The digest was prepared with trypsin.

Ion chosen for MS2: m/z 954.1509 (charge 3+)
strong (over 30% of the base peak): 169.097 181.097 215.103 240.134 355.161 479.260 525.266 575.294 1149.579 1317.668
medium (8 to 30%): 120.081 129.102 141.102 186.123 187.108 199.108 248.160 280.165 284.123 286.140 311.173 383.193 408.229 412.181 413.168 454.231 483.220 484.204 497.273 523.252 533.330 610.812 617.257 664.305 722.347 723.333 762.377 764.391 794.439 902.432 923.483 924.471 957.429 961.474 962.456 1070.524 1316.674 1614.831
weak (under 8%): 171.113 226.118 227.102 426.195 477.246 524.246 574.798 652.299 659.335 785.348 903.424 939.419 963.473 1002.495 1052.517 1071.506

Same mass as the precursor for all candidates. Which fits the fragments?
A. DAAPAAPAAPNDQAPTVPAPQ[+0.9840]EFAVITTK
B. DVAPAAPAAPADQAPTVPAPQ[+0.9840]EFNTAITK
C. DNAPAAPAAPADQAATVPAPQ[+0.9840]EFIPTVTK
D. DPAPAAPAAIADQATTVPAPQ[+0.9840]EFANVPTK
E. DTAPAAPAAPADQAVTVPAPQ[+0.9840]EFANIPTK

Candidate B. Matched fragment ions of the b and y series: 3 for A, 17 for B, 1 for C, 4 for D and 1 for E.

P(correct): 95%
Peak identities: 120.081 [F immonium], 129.102 [y1-H2O], 187.108 [a2], 215.103 [b2], 240.134 [int(APA)], 248.160 [y2], 284.123 [int(PAD)], 286.140 [b3], 311.173 [int(APAA)], 355.161 [int(APAD)], 383.193 [b4], 412.181 [int(PADQ)], 454.231 [b5], 479.260 [int(PAAPAA)], 483.220 [int(PADQA)], 497.273 [a6], 523.252 [int(PAAPAD)], 525.266 [b6], 533.330 [y5], 575.294 [y10++], 610.812 [y11++], 617.257 [int(PQ[+0.9840]EFN)], 659.335 [y12++], 764.391 [b9], 794.439 [y7], 923.483 [y8], 1052.517 [y9], 1149.579 [y10], 1317.668 [y12], 1614.831 [y15]